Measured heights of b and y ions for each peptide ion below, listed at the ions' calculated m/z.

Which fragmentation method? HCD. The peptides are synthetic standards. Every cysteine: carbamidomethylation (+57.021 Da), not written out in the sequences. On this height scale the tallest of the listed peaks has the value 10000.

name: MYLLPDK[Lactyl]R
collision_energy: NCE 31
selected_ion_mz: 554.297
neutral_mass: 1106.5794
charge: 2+
moz: [175.12,294.16,295.11,350.70,375.24,407.25,408.20,488.78,490.26,587.31,700.40,813.48,976.55]
height: [1821,2947,9282,176,6680,353,3857,159,756,10000,4160,5332,1086]
ann: ["y1","y4²⁺","b2","y5²⁺","y2","y6²⁺","b3","y7²⁺","y3","y4","y5","y6","y7"]

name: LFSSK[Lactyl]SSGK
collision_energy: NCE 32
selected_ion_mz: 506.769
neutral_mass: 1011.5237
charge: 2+
moz: [147.11,204.13,261.16,291.17,376.69,378.20,433.72,450.23,578.31,635.34,665.35,752.38,809.40,899.45]
height: [1222,589,2390,938,327,1527,270,374,580,26,1235,10000,44,1583]
ann: ["y1","y2","b2","y3","y7²⁺","y4","b8²⁺","y8²⁺","y5","b5","y6","y7","b7","y8"]

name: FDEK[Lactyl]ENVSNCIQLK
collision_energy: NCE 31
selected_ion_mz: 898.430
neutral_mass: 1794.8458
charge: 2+
moz: [147.11,260.20,263.10,388.26,392.15,501.34,568.25,592.26,704.81,721.30,835.35,934.42,1021.45,1135.49]
height: [8418,7573,10000,9712,4194,3408,105,6367,454,3816,2357,3262,190,388]
ann: ["y1","y2","b2","y3","b3","y4","b9²⁺","b4","b11²⁺","b5","b6","b7","b8","b9"]

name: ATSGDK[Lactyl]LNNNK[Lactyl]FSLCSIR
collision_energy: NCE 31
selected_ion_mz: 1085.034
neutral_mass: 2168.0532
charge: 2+
moz: [173.09,175.12,260.12,288.20,317.15,375.24,432.17,535.27,544.25,632.29,644.31,712.85,745.37,817.90,859.42,955.48,973.46,998.99,1087.50,1287.62,1424.70,1434.69,1521.72,1634.80,1909.94]
height: [2520,9985,487,2512,511,10000,2759,77,563,3933,177,1140,3452,51,2234,241,2084,67,776,1508,392,416,958,99,385]
ann: ["b2","y1","b3","y2","b4","y3","b5","y4","b10²⁺","b6","b11²⁺","y11²⁺","b7","b14²⁺","b8","y15²⁺","b9","y16²⁺","b10","b11","y11","b12","b13","b14","y15"]

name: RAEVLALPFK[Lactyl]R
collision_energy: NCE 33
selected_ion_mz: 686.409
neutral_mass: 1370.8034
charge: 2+
moz: [175.12,228.15,357.19,569.34,619.36,640.38,732.44,753.46,803.48,916.56,997.58,1015.63,1144.67,1197.70,1215.71]
height: [10000,463,2186,575,3455,3013,875,6938,1851,2225,2671,4104,1979,4216,4177]
ann: ["y1","b2","b3","b5","y4","b6","y5","b7","y6","y7","b9","y8","y9","b10","y10"]

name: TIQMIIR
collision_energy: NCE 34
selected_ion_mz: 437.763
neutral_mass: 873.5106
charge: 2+
moz: [175.12,215.14,288.20,330.70,401.29,532.33,660.39,773.47]
height: [5239,706,480,364,1553,222,10000,743]
ann: ["y1","b2","y2","y5²⁺","y3","y4","y5","y6"]

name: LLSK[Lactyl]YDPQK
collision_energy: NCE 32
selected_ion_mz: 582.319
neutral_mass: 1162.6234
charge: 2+
moz: [147.11,227.18,244.13,275.17,314.21,372.22,425.72,445.24,469.23,487.25,514.32,525.78,650.31,677.39,792.41,850.43,937.46,1050.55]
height: [1846,3010,242,443,345,10000,265,50,761,1206,107,80,2585,106,102,1127,8359,972]
ann: ["y1","b2","y4²⁺","y2","b3","y3","y6²⁺","b7²⁺","y7²⁺","y4","b4","y8²⁺","y5","b5","b6","y6","y7","y8"]

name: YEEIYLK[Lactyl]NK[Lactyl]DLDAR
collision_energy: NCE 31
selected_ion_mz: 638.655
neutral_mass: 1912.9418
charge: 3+
moz: [175.12,181.10,246.16,293.11,361.18,395.21,422.16,452.23,474.27,535.24,552.29,589.29,698.30,789.41,811.39,903.45,1011.50,1103.57]
height: [4788,139,7812,5776,2661,652,3440,194,3025,3809,4912,6245,957,3123,718,10000,641,3057]
ann: ["y1","y3²⁺","y2","b2","y3","y6²⁺","b3","y7²⁺","y4","b4","y8²⁺","y5","b5","y6","b6","y7","b7","y8"]

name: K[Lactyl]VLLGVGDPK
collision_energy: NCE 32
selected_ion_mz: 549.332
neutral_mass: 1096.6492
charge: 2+
moz: [147.11,244.17,258.14,300.19,359.19,370.24,399.74,413.28,416.21,515.28,526.36,572.30,583.38,682.45,685.39,798.47,854.50,897.54]
height: [1376,10000,63,3936,400,53,16,3000,720,771,313,2258,297,150,2031,4219,80,818]
ann: ["y1","y2","y5²⁺","b2","y3","b7²⁺","y8²⁺","b3","y4","y5","b4","y6","b5","b6","y7","y8","b8","y9"]